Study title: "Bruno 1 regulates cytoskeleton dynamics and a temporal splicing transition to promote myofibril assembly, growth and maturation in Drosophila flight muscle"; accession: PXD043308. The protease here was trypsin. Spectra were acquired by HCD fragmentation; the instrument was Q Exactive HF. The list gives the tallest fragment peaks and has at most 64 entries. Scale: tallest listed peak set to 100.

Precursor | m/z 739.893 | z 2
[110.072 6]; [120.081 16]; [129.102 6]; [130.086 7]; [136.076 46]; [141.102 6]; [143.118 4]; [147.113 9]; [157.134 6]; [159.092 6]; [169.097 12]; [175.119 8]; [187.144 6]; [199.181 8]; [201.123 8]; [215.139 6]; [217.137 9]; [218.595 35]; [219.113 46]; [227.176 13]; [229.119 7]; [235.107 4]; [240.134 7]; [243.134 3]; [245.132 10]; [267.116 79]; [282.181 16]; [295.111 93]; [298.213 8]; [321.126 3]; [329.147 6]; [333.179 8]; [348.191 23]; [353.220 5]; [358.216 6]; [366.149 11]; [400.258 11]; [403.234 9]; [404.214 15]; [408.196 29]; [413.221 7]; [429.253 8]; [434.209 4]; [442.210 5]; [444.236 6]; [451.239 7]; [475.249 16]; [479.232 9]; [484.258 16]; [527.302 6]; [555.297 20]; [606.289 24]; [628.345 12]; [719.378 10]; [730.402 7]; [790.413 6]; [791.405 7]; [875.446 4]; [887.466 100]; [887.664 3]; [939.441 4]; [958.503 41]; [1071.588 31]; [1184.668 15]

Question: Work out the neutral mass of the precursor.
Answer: By the relation M = (m/z − 1.00728) × 2, M is 1477.771 Da.

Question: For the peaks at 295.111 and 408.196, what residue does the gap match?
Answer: Observed difference: 113.085. Matching residue: leucine or isoleucine (L/I). Residue mass: 113.084.

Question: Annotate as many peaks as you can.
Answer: 887.466 = y8, 295.111 = b2, 267.116 = a2, 136.076 = imm. Y, 958.503 = y9, 1071.588 = y10, 408.196 = b3, 606.289 = y5, 555.297 = internal PAIMAA, 282.181 = internal LAP, 484.258 = internal PAIMA, 475.249 = y4, 404.214 = y3, 1184.668 = y11, 227.176 = internal IL, 169.097 = internal AP, 719.378 = y6, 245.132 = internal MI, 147.113 = y1, 217.137 = internal MI-CO, 429.253 = internal MILA, 199.181 = internal IL-CO, 333.179 = y2, 298.213 = internal ILA, 130.086 = y1-NH3, 240.134 = internal APA, 413.221 = internal PAIM, 358.216 = internal MIL, 129.102 = y1-H2O, 790.413 = y7, 444.236 = y8 2+, 141.102 = internal AP-CO, 329.147 = internal AAE[+57.0215], 353.220 = internal LAPA

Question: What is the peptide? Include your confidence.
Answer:
#1 YMILAPAIMAAE[+57.0215]K | 90%

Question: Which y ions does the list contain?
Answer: y1, y2, y3, y4, y5, y6, y7, y8, y9, y10 and y11.

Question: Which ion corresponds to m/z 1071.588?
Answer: The peak at m/z 1071.588 belongs to y10, i.e. the last 10 residues (LAPAIMAAEK), charge 1+.